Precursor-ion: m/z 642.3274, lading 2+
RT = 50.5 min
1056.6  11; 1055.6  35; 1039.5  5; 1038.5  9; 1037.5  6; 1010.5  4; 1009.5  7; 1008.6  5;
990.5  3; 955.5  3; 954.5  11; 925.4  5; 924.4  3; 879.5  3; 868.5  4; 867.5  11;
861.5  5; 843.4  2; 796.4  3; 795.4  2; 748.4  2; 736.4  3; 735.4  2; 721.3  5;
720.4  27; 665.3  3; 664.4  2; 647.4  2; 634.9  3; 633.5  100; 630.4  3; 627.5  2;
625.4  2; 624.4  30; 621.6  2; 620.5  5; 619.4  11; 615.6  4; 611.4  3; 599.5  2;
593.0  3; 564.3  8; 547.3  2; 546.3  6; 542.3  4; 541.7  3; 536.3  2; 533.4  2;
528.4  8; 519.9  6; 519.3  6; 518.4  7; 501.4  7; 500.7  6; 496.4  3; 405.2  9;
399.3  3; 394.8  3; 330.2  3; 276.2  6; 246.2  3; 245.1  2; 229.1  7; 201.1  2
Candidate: VETSFTTLETR
Estimated probability: 99%
Modifications: none | Molecular formula: C55H90N14O21 | Calculated mass: 1282.6405 Da | Precursor error: -0.2 ppm | Cleavages seen: 8 of 10 | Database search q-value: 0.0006 | Protein match: Carboxypeptidase N subunit 2 (CPN2, P22792) | Species: Homo sapiens | Observed mass: 1282.640 Da | Order taken from the database: V1-E2, T10-R11
Peak identities:
- a2, 201.1
- b2, 229.1
- y2, 276.2
- b3, 330.2
- b4-18, 399.3
- y3, 405.2
- y4, 518.4
- y9(2+), 528.4
- a5, 536.3
- b5-18, 546.3
- b5-18 M+1, 547.3
- b5, 564.3
- y5, 619.4
- y5 M+1, 620.5
- precursor-18(2+), 633.5
- b6-18, 647.4
- b6, 665.3
- y6, 720.4
- y6 M+1, 721.3
- b7-18, 748.4
- b8-18, 861.5
- y7, 867.5
- y7 M+1, 868.5
- b8, 879.5
- y8, 954.5
- y8 M+1, 955.5
- b9-18, 990.5
- b9, 1008.6
- y9-18, 1037.5
- y9-17, 1038.5
- y9-17 M+1, 1039.5
- y9, 1055.6
- y9 M+1, 1056.6

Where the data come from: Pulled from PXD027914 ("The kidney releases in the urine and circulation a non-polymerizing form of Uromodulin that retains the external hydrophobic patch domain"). The sample was prepared from Homo sapiens. Experimental condition: method: Orbitrap Fusion Lumos, trypsin digest, CID. Digestion was done with trypsin. Fragmentation | CID. Fragment m/z values are accurate only to about 0.5.